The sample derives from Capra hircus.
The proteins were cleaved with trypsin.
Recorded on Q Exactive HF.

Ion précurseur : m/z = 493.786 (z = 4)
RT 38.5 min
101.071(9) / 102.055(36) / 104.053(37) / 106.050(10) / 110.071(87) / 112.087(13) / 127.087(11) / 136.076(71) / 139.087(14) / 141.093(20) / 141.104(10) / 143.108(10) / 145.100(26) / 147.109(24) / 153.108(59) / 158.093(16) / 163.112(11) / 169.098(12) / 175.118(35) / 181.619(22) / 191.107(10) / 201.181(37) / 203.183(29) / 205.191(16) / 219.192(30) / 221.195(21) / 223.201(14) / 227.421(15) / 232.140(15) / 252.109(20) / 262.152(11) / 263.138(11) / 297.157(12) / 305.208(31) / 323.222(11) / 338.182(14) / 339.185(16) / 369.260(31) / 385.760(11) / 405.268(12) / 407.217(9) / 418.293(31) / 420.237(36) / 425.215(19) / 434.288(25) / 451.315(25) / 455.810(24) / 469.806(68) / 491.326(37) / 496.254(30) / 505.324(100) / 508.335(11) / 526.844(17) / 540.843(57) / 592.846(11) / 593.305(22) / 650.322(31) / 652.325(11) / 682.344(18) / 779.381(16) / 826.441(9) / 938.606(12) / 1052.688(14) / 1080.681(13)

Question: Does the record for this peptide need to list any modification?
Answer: Yep: an iTRAQ 8-plex tag on the N-terminus.

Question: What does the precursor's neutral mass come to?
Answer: The neutral mass is 1971.115 Da, from (m/z − 1.00728) × 4.

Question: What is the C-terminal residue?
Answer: R (arginine).

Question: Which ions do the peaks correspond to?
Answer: y1 +R 175.118; y2 +S 262.152; y3 +Y 425.215; y4 +A 496.254; y5 +P 593.305; y5 2+ 297.157; y6 +G 650.322; y7 +E 779.381; b4 2+ 385.760; b5 2+ +P 434.288; b6 +A 938.606; b6 2+ 469.806; b7 2+ +A 505.324; b8 +A 1080.681; b8 2+ 540.843; y1-NH3 158.093; a8 1052.688; imm. E 102.055; imm. R-NH3 112.087; imm. Y 136.076

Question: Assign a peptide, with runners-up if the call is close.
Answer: (itraq8)-VRPLPAAAIEGPAYSR, almost certain

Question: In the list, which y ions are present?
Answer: y1, y2, y3, y4, y5, y6 and y7.

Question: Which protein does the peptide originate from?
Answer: SHSP domain-containing protein (A0A8C2S7Y3), residues 56 to 71 (other genes whose proteins hold it: 5).